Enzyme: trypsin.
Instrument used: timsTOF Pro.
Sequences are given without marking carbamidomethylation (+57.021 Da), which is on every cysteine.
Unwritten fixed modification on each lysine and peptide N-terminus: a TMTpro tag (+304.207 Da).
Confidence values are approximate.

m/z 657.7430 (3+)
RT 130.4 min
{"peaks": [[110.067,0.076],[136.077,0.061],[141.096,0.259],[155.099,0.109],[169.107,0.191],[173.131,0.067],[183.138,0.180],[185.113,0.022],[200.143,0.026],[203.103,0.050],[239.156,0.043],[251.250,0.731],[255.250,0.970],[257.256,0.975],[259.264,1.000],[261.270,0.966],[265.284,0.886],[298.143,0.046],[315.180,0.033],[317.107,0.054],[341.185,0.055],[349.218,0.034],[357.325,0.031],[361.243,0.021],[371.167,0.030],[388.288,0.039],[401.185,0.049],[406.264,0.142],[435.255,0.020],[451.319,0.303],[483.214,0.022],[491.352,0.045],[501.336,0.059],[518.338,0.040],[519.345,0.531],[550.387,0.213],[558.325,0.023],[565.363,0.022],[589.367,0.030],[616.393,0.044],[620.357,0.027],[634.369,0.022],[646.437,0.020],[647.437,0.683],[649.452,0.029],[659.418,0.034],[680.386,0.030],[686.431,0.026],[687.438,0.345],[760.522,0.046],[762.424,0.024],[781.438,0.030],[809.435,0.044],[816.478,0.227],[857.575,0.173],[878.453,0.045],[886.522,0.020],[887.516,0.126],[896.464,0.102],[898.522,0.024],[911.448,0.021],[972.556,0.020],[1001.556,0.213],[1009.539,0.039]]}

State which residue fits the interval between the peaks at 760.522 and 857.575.
Taking the difference yields 97.053, in agreement with proline (P), residue mass 97.053.

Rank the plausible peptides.
TIPAEANIPIPVK [secure]

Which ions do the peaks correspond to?
451.319 = y1 | 550.387 = y2 | 647.437 = y3 | 760.522 = y4 | 857.575 = y5 | 406.264 = b1 | 519.345 = b2 | 616.393 = b3 | 687.438 = b4 | 816.478 = b5 | 887.516 = b6 | 1001.556 = b7 | 501.336 = b2-H2O | 491.352 = a2